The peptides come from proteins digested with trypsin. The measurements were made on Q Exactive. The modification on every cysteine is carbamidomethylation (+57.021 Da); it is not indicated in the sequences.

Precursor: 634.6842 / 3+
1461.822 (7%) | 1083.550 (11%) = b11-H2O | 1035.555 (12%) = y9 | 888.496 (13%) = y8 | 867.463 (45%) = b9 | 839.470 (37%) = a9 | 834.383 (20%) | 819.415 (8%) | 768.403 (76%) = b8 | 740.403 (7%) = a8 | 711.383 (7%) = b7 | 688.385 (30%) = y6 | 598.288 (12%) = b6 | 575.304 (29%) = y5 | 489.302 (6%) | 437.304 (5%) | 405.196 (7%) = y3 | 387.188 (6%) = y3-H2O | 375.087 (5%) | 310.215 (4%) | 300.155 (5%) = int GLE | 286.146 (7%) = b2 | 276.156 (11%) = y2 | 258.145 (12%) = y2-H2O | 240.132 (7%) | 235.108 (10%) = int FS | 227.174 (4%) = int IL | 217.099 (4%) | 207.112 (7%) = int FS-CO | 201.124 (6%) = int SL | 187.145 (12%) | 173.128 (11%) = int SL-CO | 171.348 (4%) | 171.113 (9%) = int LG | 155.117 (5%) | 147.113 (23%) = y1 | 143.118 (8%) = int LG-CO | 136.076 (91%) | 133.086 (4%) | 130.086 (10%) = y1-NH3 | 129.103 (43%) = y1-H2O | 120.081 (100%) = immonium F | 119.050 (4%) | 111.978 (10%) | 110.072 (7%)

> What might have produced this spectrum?
* ERPAGSLGVFSILGLEEK (0.99)

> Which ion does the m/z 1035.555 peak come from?
The ion y9 accounts for m/z 1035.555: the last 9 residues (FSILGLEEK), charge 1+.